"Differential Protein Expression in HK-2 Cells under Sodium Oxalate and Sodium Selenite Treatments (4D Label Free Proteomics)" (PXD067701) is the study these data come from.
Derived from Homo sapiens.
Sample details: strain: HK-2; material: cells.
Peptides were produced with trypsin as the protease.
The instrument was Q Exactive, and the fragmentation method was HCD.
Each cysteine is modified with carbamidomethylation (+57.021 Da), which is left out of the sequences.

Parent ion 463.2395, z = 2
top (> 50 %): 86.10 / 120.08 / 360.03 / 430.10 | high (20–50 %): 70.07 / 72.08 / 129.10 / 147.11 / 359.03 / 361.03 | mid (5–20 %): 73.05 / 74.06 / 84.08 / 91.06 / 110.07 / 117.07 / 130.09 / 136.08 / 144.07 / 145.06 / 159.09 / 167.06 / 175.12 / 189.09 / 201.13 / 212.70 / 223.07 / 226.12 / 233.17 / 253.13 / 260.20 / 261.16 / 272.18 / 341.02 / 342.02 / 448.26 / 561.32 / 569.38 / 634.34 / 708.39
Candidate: SGFWGMIK, 85% / something else, 15%
Chemical formula: C44H64N10O10S
Calculated mass: 924.4528 Da
Mass error: +12.6 ppm
Share of listed intensity explained: 37%
Backbone bonds with an ion: 5 of 7
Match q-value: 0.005
Protein: Golgi pH regulator A (GPR89A, B7ZAQ6)
Species: Homo sapiens
Neutral mass: 924.464 Da
Termini: one end was not made by the enzyme
Residues whose order the peaks leave open: S1-G2, G5-M6
Assignments:
147.11	y1
260.20	y2
448.26	y4
634.34	y5
145.06	b2
129.10	y1-H2O
130.09	y1-NH3
117.07	a2
84.08	imm(K-NH3)
86.10	imm(L/I)
120.08	imm(F)
159.09	imm(W)